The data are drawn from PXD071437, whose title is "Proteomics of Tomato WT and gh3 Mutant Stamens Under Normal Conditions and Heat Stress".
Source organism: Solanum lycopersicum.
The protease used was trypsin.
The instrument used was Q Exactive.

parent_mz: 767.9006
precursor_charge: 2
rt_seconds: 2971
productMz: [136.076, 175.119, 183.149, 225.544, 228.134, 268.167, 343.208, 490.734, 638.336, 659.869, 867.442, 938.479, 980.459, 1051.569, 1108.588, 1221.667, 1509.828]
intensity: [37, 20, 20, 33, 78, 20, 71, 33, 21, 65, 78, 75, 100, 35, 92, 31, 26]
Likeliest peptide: ESPLGLATQSAHPAR (secure)
Chemical formula: C65H107N21O22; Monoisotopic mass: 1533.7900 Da; Mass error: -2.2 ppm; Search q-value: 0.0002; From protein: Nucleolar protein 10 (LOC101254236, A0A3Q7I6I2); Species: Solanum lycopersicum; Measured neutral mass: 1533.787 Da
Annotation: 175.119 [y1], 268.167 [internal PLG], 343.208 [y3], 638.336 [y6], 659.869 [y13++], 867.442 [y8], 938.479 [y9], 1051.569 [y10], 1108.588 [y11], 1221.667 [y12]